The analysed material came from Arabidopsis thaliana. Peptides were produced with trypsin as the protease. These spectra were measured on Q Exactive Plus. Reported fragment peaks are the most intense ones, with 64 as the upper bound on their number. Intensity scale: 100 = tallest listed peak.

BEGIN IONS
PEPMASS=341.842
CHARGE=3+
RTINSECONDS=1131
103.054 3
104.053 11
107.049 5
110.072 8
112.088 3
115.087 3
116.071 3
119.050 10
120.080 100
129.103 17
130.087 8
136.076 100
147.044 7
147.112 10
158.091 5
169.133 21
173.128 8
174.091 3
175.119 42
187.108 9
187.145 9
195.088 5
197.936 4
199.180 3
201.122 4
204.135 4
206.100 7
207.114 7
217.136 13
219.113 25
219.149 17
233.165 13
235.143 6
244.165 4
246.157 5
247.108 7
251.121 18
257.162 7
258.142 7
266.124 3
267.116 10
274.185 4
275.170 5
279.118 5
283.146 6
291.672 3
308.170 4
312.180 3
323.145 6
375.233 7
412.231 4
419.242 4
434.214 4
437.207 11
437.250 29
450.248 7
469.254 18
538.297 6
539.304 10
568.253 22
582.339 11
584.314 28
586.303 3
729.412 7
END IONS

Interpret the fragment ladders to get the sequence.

In neutral form, the 3+ precursor at m/z 341.842 has a mass of 1022.504 Da.

From a start of water plus a proton (19.018), the y ions read from the C-terminal end:
y1 147.112: +128.094 = K
y2 275.170: +128.058 = Q
y3 412.231: +137.061 = H
y4 469.254: +57.023 = G
y5 582.339: +113.085 = L/I
y6 729.412: +147.073 = F
Remainder from the last y ion to MH+: 294.10 = a mass that would fit F + M(+15.99), or M + Y

These singly charged ions give only part of the sequence: <294.10>FLGHQK. Mass does not tell L from I, so L stands for either.

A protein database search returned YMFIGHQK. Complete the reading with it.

YM accounts for the 294.10 gap (calc. 294.104).
Calculated mass 1022.501 Da; observed 1022.504 Da.

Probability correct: 99%
Fragment matches: 104.053 imm(M) | 110.072 imm(H) | 120.080 imm(F) | 129.103 y1-H2O | 130.087 y1-NH3 | 136.076 imm(Y) | 147.112 y1 | 257.162 y2-H2O | 258.142 y2-NH3 | 267.116 a2 | 275.170 y2 | 291.672 y5++ | 308.170 int IGH | 323.145 int GHQ | 412.231 y3 | 469.254 y4 | 582.339 y5 | 729.412 y6